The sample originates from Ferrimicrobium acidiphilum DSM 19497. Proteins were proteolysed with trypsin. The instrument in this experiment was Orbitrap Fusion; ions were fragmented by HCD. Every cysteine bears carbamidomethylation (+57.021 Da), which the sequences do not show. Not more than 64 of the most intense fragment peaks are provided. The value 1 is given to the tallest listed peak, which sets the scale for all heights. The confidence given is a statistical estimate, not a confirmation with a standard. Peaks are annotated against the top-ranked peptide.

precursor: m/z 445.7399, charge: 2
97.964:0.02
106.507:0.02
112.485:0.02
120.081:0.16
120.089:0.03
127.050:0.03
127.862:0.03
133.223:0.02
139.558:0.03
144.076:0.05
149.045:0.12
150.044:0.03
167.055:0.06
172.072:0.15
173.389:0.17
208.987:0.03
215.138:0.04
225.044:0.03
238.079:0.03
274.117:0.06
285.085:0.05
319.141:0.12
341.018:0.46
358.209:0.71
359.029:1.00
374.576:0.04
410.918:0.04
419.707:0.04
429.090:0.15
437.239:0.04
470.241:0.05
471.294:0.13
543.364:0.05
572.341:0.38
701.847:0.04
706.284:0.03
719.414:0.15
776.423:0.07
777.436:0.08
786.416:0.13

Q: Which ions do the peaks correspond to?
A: imm F = 120.08 | a2 = 144.08 | b2 = 172.07 | b3 = 319.14 | y4 = 358.21 | y5 = 471.29 | y6 = 572.34 | y7 = 719.41 | y8 = 776.42

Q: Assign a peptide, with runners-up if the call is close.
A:
#1 NGFTLPGGK [0.99]

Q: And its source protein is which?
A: Uncharacterized protein (FEAC_00890, A0A0D8FYY8), residues 136 to 144.

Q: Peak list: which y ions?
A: y4, y5, y6, y7 and y8.

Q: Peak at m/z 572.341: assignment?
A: The peak at m/z 572.341 is the ion y6, which here means the last 6 residues (TLPGGK), charge 1+.

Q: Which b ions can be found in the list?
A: b2 and b3.